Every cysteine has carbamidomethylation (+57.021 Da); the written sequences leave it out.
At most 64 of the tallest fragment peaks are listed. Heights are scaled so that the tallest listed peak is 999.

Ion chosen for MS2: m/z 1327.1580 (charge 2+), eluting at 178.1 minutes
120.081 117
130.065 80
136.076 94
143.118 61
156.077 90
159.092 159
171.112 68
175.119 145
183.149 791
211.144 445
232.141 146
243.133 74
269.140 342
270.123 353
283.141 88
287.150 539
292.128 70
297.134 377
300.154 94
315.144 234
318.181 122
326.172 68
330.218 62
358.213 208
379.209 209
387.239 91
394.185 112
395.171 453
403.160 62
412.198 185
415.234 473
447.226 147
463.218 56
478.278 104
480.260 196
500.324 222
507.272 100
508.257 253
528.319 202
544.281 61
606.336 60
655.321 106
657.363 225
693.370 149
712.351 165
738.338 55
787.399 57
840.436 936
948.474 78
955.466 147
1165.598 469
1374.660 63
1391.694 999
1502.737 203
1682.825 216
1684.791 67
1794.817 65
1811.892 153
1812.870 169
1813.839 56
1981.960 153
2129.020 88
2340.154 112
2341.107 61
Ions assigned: 175.119 (y1), 232.141 (y2), 379.209 (y3), 478.278 (y4), 606.336 (y5), 693.370 (y6), 840.436 (y7), 955.466 (y8), 1165.598 (y10), 1391.694 (y12), 1682.825 (y14), 1981.960 (y17), 2129.020 (y18), 315.144 (b2), 412.198 (b3), 1374.660 (y12-NH3), 1502.737 (y13-NH3), 1794.817 (y15-NH3), 297.134 (b2-H2O), 394.185 (b3-H2O), 395.171 (b3-NH3), 507.272 (b4-H2O), 508.257 (b4-NH3), 655.321 (b5-NH3), 712.351 (b6-NH3), 287.150 (a2), 143.118 (GI-CO internal), 171.112 (GI internal), 183.149 (PI-CO internal), 211.144 (PI internal), 243.133 (IE internal), 292.128 (YQ internal), 300.154 (GIE internal), 318.181 (IFG internal), 326.172 (PID internal), 358.213 (PIF internal), 415.234 (PIFG internal), 447.226 (FGIE internal), 463.218 (GIEY internal), 528.319 (PIFGI internal), 657.363 (PIFGIE internal), 120.081 (F immonium), 136.076 (Y immonium), 159.092 (W immonium)
Assignment: QWPIFGIEYQPEPIDFSQVFGR
Assignment confidence: very high, 99%
Calculated mass: 2652.3013 Da
Error: +0.1 ppm
Bond coverage: 15 of 21
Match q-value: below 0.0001
Protein: tRNA (guanine-N(7)-)-methyltransferase (trmB, B4EUQ9)
Neutral mass: 2652.301 Da
Stretches of unproven order: Q1-W2, G6-E8, Y9-Q10, P11-E12, P13-I14

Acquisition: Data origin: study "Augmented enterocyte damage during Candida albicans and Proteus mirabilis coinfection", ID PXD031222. Species in the dataset: Candida albicans and Proteus mirabilis HI4320. Sample conditions: strain: HI4320; medium: KBM cell culture medium; treatment: none (unconditioned medium); time: 5 h. The protease here was trypsin. Mass spectrometer used: Q Exactive HF.